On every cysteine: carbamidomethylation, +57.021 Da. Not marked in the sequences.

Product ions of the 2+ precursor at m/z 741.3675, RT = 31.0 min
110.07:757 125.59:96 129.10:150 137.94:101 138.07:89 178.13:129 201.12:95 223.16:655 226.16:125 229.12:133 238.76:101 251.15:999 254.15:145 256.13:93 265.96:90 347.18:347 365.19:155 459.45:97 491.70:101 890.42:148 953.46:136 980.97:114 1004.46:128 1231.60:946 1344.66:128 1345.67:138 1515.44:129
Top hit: HLNLNNAEQLCR
Confidence: 0.90
Competing matches: none
PTMs: only the fixed ones; Chemical formula: C60H100N22O20S; Calculated monoisotopic mass: 1480.7205 Da; Share of listed intensity explained: 70%; Backbone bonds with an ion: 5 of 11; Protein match: Phosphatidylserine lipase ABHD16A (ABHD16A, O95870); Stretches of unproven order: N6-R12
Peaks accounted for:
110.07 757 imm(H)
125.59 96 none
129.10 150 none
137.94 101 none
138.07 89 none
178.13 129 none
201.12 95 none
223.16 655 a2
226.16 125 none
229.12 133 none
238.76 101 none
251.15 999 b2
254.15 145 none
256.13 93 none
265.96 90 none
347.18 347 b3-18
365.19 155 b3
459.45 97 none
491.70 101 none
890.42 148 y7
953.46 136 none
980.97 114 none
1004.46 128 y8
1231.60 946 y10
1344.66 128 y11
1345.67 138 y11 13C
1515.44 129 none

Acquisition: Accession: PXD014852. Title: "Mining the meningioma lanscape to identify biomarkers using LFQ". Sampled organism(s): Homo sapiens. The sample: material: brain tumor tissue; clinical group: meningioma. Digestion was done with trypsin. Instrument and fragmentation method: Q Exactive, HCD.